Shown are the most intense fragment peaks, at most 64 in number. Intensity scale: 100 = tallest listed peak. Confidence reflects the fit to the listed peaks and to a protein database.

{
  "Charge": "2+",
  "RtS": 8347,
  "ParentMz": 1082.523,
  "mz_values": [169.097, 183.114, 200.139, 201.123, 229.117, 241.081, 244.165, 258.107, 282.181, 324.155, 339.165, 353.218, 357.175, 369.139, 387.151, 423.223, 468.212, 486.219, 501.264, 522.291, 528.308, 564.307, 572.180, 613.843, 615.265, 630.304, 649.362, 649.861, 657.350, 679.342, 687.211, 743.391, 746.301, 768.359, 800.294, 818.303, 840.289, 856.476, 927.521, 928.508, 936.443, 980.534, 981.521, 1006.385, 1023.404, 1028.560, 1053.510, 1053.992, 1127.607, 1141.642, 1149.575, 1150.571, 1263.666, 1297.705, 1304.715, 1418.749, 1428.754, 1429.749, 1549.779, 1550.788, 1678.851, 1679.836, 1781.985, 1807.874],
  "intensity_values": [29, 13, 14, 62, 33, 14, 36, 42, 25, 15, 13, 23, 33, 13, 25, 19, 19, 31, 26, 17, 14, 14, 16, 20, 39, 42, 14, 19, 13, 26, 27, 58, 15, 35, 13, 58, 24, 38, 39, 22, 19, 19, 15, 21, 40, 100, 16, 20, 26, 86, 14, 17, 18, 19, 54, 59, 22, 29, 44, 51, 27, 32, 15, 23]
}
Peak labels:
1028.560  y9
1141.642  y10
201.123  a2
1418.749  y12
743.391  y6
1304.715  y11
1550.788  y13 M+1
1549.779  y13
258.107  int(QE)
630.304  y5
1023.404  b8
615.265  b5
927.521  y8
856.476  y7
244.165  y2
229.117  b2
357.175  b3
486.219  b4
1678.851  y14
501.264  y4
387.151  int(QEE)
1807.874  y15
1006.385  b8-NH3
468.212  b4-H2O
746.301  b6
369.139  int(QEE-H2O)
339.165  b3-H2O
Possible sequences:
* DLQEEMNYITAIIEEQPK (0.99)
PTMs: none | Monoisotopic mass: 2163.0406 Da | Cleavages seen: 14 of 17 | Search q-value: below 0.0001 | Observed mass: 2163.031 Da

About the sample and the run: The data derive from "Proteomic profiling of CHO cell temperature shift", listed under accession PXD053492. The biological material was derived from Cricetulus griseus. Recorded for this sample: strain: CHO-K1 (monoclonal antibody producing); material: cells; medium: SFM-II; treatment: temperature shift to 31 °C. Proteolysis: trypsin. Run on Orbitrap Eclipse, fragmented with HCD.